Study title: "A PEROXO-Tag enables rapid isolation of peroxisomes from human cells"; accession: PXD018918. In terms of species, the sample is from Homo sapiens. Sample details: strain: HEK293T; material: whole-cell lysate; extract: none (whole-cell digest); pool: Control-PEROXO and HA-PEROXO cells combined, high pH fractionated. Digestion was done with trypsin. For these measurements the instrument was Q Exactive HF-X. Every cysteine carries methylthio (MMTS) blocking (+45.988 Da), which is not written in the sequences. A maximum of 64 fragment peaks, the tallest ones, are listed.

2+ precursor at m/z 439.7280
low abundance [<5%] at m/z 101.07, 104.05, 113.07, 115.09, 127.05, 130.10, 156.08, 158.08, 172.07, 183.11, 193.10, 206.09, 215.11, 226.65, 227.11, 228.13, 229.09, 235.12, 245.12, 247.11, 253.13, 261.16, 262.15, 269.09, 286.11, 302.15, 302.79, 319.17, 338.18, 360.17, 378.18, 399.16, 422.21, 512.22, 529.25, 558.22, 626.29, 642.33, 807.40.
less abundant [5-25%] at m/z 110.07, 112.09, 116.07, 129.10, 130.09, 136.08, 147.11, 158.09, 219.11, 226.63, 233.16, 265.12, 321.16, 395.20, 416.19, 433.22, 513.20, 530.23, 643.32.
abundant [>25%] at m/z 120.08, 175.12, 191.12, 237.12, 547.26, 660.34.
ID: AFLNNGSR
Posterior probability: 0.99
Could also be: none
Modifications: none
Elemental formula: C37H59N13O12
Theoretical neutral mass: 877.4406 Da
Precursor mass error: +0.9 ppm
Neutral mass: 877.441 Da
Peak identities: 112.09 is R-NH3 immonium; 120.08 is F immonium; 158.09 is y1-NH3; 172.07 is NG internal; 175.12 is y1; 191.12 is a2; 219.11 is b2; 228.13 is LN internal; 229.09 is NN internal; 233.16 is FL-CO internal; 245.12 is y2-NH3; 261.16 is FL internal; 262.15 is y2; 286.11 is NNG internal; 302.15 is y3-NH3; 319.17 is y3; 395.20 is y7-H2O++; 416.19 is y4-NH3; 433.22 is y4; 529.25 is y5-H2O; 530.23 is y5-NH3; 547.26 is y5; 642.33 is y6-H2O; 643.32 is y6-NH3; 660.34 is y6